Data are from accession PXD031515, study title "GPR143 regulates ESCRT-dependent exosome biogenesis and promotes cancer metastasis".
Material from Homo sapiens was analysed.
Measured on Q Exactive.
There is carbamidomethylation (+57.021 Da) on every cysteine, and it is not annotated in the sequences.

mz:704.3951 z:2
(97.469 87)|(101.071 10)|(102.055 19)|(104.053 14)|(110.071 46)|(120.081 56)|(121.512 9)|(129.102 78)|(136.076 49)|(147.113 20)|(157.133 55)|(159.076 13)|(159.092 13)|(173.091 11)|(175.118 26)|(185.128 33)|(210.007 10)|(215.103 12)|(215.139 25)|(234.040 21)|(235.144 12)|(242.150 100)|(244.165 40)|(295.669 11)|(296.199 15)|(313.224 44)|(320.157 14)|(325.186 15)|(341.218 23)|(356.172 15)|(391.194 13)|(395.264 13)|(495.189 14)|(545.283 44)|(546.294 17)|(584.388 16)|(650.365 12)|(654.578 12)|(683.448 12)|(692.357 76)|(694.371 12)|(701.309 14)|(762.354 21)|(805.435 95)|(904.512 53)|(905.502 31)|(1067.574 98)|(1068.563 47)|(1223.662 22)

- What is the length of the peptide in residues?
  It contains 12 residues.

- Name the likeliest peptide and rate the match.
  ALGVYVLFPCLR
Match probability: 99%
Could also be: none in contention

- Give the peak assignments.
  b3	242.150
y8	1067.574
y6	805.435
y5	692.357
imm F	120.081
a2	157.133
y7	904.512
imm Y	136.076
y8 isotope	1068.563
a4	313.224
y4	545.283
b2	185.128
y7 isotope	905.502
y1	175.118
b4	341.218
y10	1223.662
y4 isotope	546.294
internal-GVY	320.157

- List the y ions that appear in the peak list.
  y1, y4, y5, y6, y7, y8 and y10.

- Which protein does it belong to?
  HEAT repeat-containing protein 6 (HEATR6, Q6AI08), residues 837 to 848.